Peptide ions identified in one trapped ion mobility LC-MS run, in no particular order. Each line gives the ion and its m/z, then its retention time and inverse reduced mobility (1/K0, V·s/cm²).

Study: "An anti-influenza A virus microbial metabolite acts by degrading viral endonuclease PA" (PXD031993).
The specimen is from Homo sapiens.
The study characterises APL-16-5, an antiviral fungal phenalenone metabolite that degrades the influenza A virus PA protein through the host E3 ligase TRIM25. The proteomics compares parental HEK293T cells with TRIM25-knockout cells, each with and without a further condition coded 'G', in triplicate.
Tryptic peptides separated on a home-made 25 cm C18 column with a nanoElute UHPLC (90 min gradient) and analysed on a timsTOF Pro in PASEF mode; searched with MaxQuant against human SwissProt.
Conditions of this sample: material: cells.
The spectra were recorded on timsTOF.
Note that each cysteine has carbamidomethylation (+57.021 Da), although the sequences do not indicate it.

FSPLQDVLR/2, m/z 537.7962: 60.4 min, 1/K0 0.872
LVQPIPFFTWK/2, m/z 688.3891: 84.0 min, 1/K0 0.960
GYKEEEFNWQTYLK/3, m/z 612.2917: 59.8 min, 1/K0 0.832
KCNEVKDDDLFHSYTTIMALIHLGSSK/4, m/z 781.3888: 81.0 min, 1/K0 0.997
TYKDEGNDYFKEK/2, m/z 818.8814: 14.7 min, 1/K0 1.066
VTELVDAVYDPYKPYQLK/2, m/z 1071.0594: 60.8 min, 1/K0 1.294
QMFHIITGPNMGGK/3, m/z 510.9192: 45.9 min, 1/K0 0.830
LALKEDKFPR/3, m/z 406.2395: 21.4 min, 1/K0 0.756
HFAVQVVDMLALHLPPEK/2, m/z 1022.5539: 77.5 min, 1/K0 1.276
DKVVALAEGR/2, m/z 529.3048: 18.4 min, 1/K0 0.869
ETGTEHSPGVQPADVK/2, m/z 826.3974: 11.9 min, 1/K0 1.056
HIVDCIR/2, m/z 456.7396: 13.7 min, 1/K0 0.834
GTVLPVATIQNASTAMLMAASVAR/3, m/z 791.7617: 89.1 min, 1/K0 1.064
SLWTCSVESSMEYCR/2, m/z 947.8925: 57.0 min, 1/K0 1.133
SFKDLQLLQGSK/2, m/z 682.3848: 43.0 min, 1/K0 1.007
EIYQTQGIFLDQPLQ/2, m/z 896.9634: 76.9 min, 1/K0 1.140
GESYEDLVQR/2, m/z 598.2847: 31.8 min, 1/K0 0.915
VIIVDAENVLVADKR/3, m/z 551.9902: 55.4 min, 1/K0 0.876
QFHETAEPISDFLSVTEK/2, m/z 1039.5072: 65.0 min, 1/K0 1.212
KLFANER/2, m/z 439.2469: 10.2 min, 1/K0 0.821
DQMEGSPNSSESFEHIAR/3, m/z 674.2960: 30.3 min, 1/K0 0.875
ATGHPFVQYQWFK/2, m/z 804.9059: 53.3 min, 1/K0 1.067
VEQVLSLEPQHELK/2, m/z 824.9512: 40.8 min, 1/K0 1.092